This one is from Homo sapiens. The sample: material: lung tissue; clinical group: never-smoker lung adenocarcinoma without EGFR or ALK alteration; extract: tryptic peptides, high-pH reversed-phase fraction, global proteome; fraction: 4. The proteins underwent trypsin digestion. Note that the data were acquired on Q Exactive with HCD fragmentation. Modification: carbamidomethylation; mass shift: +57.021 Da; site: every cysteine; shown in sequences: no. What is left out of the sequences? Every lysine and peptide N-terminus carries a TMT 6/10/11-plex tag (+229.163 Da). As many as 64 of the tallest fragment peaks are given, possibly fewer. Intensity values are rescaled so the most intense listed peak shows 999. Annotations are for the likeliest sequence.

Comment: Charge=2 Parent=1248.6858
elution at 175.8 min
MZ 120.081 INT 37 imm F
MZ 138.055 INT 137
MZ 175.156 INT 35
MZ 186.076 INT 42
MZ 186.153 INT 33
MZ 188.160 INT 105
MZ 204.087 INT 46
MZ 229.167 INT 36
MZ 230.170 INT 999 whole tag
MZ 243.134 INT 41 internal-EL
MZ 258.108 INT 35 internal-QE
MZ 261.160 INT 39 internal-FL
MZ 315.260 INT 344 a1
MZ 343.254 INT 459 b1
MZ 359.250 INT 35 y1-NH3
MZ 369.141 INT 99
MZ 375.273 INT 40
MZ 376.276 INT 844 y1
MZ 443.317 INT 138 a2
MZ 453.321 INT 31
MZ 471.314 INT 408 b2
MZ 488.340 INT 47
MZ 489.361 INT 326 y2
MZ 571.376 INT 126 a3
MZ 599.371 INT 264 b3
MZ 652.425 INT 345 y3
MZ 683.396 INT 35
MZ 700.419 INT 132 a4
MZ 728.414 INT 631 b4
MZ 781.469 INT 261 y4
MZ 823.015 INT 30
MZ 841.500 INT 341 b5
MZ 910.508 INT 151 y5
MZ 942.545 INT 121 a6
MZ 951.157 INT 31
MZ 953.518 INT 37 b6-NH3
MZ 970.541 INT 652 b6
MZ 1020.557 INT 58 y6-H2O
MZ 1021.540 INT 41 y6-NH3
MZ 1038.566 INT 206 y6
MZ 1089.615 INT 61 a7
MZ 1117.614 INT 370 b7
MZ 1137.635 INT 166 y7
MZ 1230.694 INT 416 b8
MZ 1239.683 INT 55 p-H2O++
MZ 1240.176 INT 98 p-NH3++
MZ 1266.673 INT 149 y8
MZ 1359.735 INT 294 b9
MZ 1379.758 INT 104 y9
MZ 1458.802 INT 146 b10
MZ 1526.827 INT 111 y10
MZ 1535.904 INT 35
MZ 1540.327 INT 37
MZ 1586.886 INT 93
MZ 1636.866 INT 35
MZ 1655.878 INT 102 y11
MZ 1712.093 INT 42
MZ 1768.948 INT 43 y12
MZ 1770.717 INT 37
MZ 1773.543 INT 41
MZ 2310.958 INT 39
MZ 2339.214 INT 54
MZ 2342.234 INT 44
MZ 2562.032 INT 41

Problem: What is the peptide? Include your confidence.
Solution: LQQELEFLEVQEEYIK (confident)

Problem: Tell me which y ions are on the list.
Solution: y1, y2, y3, y4, y5, y6, y7, y8, y9, y10, y11 and y12.

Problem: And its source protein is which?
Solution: 26S proteasome regulatory subunit 6B (PSMC4, P43686), residues 47 to 62.

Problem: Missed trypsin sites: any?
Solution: None present.

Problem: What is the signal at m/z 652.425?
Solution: The ion at m/z 652.425 is y3, corresponding to the last 3 residues (YIK), charge 1+.